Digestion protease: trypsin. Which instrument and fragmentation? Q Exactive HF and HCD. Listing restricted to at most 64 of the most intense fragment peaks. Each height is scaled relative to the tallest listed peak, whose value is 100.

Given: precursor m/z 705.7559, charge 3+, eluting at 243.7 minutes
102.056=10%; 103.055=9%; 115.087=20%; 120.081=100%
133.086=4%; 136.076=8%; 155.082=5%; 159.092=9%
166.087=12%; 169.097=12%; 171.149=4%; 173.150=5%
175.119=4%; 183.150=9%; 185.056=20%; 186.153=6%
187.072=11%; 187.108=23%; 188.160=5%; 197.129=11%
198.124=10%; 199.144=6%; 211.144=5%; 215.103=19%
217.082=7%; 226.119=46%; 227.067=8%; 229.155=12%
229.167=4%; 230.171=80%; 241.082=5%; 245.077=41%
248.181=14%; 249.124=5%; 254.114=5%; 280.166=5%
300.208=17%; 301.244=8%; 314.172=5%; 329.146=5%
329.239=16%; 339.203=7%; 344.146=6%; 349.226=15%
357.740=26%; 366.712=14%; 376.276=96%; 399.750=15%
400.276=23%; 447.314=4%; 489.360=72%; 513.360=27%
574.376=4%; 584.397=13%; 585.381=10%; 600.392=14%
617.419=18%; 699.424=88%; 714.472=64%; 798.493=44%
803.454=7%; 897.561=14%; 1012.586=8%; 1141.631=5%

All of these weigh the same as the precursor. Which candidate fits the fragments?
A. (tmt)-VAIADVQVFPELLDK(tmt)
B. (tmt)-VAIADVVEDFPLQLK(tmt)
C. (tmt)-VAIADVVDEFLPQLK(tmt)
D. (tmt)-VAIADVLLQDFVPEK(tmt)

C; (tmt)-VAIADVVDEFLPQLK(tmt). The b and y ion matches total 7 for A, 11 for B, 14 for C and 7 for D.

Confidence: 0.99
Labelled peaks:
102.056	imm E
120.081	imm F
171.149	int VV-CO
183.150	int LP-CO
187.072	int AD
187.108	int DV-CO
198.124	int PQ-CO
199.144	int VV
211.144	int LP
215.103	int DV
217.082	int DE-CO
226.119	int PQ
227.067	int DE-H2O
230.171	whole tag
245.077	int DE
301.244	a(1)+
314.172	int DVV
329.239	b(1)+
339.203	int LPQ
344.146	int VDE
349.226	y(4)-NH3++
357.740	y(4)++
376.276	y(1)+
400.276	b(2)+
489.360	y(2)+
513.360	b(3)+
584.397	b(4)+
600.392	y(3)-NH3+
617.419	y(3)+
699.424	b(5)+
714.472	y(4)+
798.493	b(6)+
897.561	b(7)+
1012.586	b(8)+
1141.631	b(9)+